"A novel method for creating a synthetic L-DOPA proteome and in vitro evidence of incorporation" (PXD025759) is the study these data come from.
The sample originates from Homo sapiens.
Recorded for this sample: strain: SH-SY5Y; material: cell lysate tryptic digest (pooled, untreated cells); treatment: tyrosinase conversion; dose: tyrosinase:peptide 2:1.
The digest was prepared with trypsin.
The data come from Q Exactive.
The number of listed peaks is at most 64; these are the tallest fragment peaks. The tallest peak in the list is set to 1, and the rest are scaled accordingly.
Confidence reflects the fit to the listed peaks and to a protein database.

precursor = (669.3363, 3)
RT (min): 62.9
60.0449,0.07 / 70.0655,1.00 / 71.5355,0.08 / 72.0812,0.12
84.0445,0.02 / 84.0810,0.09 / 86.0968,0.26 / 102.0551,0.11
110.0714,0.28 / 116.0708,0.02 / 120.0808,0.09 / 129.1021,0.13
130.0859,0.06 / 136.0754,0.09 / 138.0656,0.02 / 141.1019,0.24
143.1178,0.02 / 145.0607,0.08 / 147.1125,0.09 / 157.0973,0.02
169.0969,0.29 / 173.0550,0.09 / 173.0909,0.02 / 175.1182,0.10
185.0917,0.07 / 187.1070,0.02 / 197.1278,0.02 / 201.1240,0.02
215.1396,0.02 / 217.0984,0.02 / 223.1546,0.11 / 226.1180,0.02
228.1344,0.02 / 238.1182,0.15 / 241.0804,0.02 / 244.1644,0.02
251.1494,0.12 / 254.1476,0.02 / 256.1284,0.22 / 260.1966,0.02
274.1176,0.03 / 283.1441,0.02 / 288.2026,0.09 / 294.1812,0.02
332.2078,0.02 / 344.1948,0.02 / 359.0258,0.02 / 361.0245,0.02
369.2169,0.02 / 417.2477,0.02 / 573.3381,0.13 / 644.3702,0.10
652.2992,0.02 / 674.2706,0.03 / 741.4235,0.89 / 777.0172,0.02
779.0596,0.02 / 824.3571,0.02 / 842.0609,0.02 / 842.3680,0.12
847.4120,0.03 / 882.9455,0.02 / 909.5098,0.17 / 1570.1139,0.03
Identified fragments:
ion	m/z
y1	175.12
y2	288.20
y3	417.25
y5	573.34
y6	644.37
y7	741.42
y9	909.51
b1	173.06
b5	674.27
b7	842.37
b7-H2O	824.36
a1	145.06
int. GV-CO	129.10
int. PA-CO	141.10
int. GV	157.10
int. PA	169.10
int. SP	185.09
int. PAG	226.12
int. AGV	228.13
int. PAS-H2O	238.12
int. PAS	256.13
S immonium	60.04
P immonium	70.07
V immonium	72.08
E-H2O immonium	84.04
L/I immonium	86.10
E immonium	102.06
Sequence: [Carbamyl]-EESREPAPASPAPAGVEIR
Estimated probability: 85%
Alternatives: something else - 15%
Modifications: carbamylation on the N-terminus | Monoisotopic mass: 2004.9865 Da | Precursor error: +0.3 ppm | Share of listed intensity explained: 74% | Backbone bonds with an ion: 10 of 18 | From protein: Isoform LCRMP-4 of Dihydropyrimidinase-related protein 3 (DPYSL3, Q14195-2) | Position in protein: 93-111 | Taxon: Homo sapiens | Measured neutral mass: 2004.987 Da